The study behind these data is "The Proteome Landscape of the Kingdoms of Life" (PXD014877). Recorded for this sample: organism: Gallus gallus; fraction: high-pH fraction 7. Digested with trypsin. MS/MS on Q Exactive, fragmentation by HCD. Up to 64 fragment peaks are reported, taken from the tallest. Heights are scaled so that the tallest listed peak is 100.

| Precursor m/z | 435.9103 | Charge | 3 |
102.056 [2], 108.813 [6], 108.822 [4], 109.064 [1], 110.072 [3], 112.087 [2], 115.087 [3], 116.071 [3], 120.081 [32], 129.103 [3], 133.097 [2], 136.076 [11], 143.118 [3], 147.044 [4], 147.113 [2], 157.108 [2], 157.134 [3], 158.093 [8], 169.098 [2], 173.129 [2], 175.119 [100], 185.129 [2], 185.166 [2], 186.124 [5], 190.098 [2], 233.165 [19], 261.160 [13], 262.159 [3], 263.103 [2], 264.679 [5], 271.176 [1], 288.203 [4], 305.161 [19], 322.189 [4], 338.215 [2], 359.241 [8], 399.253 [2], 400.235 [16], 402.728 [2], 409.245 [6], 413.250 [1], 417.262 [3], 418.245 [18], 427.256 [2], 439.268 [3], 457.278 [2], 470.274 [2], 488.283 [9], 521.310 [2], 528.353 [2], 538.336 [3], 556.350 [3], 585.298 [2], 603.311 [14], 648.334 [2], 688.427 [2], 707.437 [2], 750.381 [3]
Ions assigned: y1 +R 175.119; y2 +I 288.203; y3 +A 359.241; y4 +E 488.283; y5 +D 603.311; y6 +F 750.381; b4 457.278; b5 +V 556.350; y1-18 157.108; y1-17 158.093; y2-17 271.176; y4-18 470.274; y5-18 585.298; b4-18 439.268; b5-18 538.336; a5 528.353; AI-28 internal 157.134; AI internal 185.129; FD internal 263.103; immonium E 102.056; immonium R-17 112.087; immonium F 120.081
Call: (+57.02)-GLKTVFDEAIR (uncertain); alternatively GLK(+57.02)TVFDEAIR (outside chance)